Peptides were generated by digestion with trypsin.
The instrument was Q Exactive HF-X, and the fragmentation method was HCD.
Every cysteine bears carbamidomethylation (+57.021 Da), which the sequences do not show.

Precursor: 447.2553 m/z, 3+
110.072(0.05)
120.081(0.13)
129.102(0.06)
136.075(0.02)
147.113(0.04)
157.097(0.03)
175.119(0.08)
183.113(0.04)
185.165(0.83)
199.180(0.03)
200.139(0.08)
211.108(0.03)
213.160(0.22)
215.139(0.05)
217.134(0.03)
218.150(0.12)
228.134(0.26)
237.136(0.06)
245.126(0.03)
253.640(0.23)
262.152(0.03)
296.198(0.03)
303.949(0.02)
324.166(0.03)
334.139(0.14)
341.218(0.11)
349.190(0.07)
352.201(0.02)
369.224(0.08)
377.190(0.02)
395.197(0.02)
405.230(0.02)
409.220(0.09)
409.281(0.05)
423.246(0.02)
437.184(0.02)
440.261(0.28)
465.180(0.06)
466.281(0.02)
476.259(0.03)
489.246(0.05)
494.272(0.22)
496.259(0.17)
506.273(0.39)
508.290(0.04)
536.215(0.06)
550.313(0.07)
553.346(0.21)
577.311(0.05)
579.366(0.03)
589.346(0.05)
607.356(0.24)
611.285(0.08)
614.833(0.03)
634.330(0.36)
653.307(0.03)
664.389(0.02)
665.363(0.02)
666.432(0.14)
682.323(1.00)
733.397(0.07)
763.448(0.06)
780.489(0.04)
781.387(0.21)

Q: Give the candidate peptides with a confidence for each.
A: VHSVAIVGAPFSR
Match probability: 99%

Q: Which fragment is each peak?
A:
110.07,imm H
120.08,imm F
175.12,y1
228.13,internal VGA
237.14,b2
245.13,y2-17
253.64,y4^2
262.15,y2
324.17,b3
341.22,internal AIVG
409.22,y3
466.28,a5
476.26,b5-18
489.25,y4-17
494.27,b5
506.27,y4
577.31,y5
589.35,b6-18
607.36,b6
634.33,y6
733.40,y7
763.45,b8

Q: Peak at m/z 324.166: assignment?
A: That's b3 at m/z 324.166, in other words the first 3 residues (VHS), charge 1+.